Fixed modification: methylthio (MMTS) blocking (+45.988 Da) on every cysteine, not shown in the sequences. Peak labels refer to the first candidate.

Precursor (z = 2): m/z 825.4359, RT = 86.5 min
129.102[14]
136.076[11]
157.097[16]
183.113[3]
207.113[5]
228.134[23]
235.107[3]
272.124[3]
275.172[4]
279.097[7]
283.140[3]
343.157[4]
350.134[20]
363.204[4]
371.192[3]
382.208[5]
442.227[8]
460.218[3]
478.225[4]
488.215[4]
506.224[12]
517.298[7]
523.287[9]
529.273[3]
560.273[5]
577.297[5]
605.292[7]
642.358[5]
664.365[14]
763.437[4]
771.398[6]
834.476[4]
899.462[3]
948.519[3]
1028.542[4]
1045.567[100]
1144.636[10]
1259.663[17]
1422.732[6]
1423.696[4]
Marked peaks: y2 = 275.172; y4 = 517.298; y5 = 664.365; y6 = 763.437; y7 = 834.476; y8 = 948.519; y9 = 1045.567; y9(2+) = 523.287; y10 = 1144.636; y11 = 1259.663; y12 = 1422.732; b2 = 157.097; b3 = 228.134; b5 = 506.224; b6 = 605.292; y9-17 = 1028.542; b5-18 = 488.215; a2 = 129.102; a6 = 577.297; internal-AY-28 = 207.113; internal-AY = 235.107; internal-YD = 279.097; internal-PNA = 283.140; internal-AYD = 350.134; internal-LEQ = 371.192; internal-VPNA = 382.208; internal-PNAVF = 529.273; internal-PNAVFL = 642.358; imm. Y = 136.076
Top candidate: GVAYDVPNAVFLEQK
Chance of being right: 99%
Modified residues: none
Elemental formula: C76H116N18O23
Monoisotopic mass: 1648.8461 Da
Mass error: +6.8 ppm
Matched intensity: 87%
Cleavages seen: 11 of 14
Protein's organism: Rattus norvegicus

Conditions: The sample analysed here came from Rattus norvegicus. Conditions of this sample: strain: BXH6 recombinant inbred; material: liver; genotype: wild type. Protease used: trypsin. MS instrument: Orbitrap Exploris 480 | fragmentation: HCD.